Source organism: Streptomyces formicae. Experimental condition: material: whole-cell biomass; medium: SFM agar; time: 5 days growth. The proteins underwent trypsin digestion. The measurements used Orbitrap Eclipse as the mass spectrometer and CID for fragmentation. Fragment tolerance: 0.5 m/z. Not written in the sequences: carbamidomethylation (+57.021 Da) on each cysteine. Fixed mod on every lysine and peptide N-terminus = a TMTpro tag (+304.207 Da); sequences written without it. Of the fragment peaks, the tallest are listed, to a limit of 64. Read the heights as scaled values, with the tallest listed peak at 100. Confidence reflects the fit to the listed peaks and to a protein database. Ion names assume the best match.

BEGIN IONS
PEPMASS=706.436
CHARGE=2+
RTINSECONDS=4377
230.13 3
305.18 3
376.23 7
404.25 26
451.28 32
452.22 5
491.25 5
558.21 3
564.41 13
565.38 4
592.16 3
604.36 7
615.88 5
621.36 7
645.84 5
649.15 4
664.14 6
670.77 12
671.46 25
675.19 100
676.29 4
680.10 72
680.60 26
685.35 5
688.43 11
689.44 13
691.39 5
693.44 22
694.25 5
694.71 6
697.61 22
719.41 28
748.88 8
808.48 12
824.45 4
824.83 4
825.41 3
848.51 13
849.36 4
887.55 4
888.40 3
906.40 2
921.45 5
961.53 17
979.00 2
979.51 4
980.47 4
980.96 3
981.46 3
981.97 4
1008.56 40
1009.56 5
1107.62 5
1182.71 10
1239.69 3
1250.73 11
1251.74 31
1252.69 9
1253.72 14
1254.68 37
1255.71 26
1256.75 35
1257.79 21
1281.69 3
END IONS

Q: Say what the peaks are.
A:
y1 +K 451.28
y2 +L 564.41
y3 +E 693.44
y4 +D 808.48
y5 +L 921.45
y6 +S 1008.56
b1 +V 404.25
b2 +S 491.25
b3 +L 604.36
b4 +D 719.41
b5 +E 848.51
b6 +L 961.53
a1 376.23
a4 691.39
parent-H2O++ 697.61
y1 13C 452.22
y2 13C 565.38
y3 13C 694.25
b5 13C 849.36
y6 13C 1009.56

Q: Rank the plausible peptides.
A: VSLDELK (prob. 99%)